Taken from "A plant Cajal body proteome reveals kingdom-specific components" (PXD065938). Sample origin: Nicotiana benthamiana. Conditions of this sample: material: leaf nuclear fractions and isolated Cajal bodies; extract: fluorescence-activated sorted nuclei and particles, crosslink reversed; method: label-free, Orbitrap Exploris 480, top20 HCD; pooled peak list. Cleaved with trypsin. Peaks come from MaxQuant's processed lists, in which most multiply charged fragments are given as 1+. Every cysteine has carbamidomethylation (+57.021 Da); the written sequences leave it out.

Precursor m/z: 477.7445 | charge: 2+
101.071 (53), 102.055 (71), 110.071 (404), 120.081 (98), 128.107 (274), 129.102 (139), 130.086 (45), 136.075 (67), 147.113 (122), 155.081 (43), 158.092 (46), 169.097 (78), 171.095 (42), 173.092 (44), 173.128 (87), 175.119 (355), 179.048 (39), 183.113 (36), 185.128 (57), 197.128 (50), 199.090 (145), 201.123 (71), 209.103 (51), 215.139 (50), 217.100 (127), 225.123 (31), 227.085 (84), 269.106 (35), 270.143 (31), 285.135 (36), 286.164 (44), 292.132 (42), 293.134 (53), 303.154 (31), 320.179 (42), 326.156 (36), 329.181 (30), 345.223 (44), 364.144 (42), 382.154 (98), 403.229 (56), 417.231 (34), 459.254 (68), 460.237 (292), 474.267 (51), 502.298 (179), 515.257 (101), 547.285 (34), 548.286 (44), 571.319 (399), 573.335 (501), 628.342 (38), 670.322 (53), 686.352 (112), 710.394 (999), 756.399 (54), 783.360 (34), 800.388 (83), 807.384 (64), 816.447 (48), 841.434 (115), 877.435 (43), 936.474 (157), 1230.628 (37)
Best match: (ac)-AMHAVIDR (confidence 80%)
Precursor neutral mass: 953.474 Da
Assignments: 175.119 is y1, 403.229 is y3, 502.298 is y4, 573.335 is y5, 710.394 is y6, 841.434 is y7, 382.154 is b3, 158.092 is y1-NH3, 227.085 is b2-H2O, 364.144 is b3-H2O, 217.100 is a2, 209.103 is HA internal, 269.106 is MH internal, 110.071 is immonium H